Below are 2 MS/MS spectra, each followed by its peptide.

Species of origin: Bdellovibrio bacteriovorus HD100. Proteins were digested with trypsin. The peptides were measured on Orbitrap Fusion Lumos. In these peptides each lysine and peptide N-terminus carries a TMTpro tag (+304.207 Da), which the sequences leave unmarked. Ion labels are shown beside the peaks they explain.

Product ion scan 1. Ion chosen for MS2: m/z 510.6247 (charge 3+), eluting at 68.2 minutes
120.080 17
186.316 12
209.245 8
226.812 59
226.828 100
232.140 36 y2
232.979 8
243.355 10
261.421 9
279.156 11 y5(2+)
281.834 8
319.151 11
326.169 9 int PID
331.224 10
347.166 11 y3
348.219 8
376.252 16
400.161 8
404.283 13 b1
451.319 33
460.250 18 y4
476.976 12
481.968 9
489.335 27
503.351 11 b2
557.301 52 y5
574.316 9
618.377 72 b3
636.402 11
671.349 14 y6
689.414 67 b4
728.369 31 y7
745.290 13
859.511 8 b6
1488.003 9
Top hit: VVDALGNPIDGR
Confidence: 99%
Lower-ranked matches: none
Calculated mass: 1528.8534 Da
Explained intensity: 46%
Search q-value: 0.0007
Order not shown by the fragments: G11-R12

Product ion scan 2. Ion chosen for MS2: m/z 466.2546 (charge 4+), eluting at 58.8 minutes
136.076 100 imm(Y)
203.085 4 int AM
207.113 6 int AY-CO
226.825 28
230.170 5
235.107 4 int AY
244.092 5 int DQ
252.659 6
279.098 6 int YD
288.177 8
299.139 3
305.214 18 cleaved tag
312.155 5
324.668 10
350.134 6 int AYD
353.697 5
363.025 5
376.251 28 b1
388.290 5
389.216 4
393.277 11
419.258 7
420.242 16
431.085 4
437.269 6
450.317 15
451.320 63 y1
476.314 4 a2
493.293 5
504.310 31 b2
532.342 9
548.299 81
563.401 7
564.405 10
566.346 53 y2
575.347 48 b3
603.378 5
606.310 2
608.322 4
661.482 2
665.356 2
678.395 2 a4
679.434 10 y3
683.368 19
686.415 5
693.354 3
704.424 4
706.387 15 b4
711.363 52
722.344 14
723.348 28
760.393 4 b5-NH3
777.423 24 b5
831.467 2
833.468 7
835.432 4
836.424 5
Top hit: AQAMAYDQIDK
Confidence: 99%
Lower-ranked matches: none
Calculated mass: 1860.9901 Da
Explained intensity: 51%
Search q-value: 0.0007
Order not shown by the fragments: Y6-Q8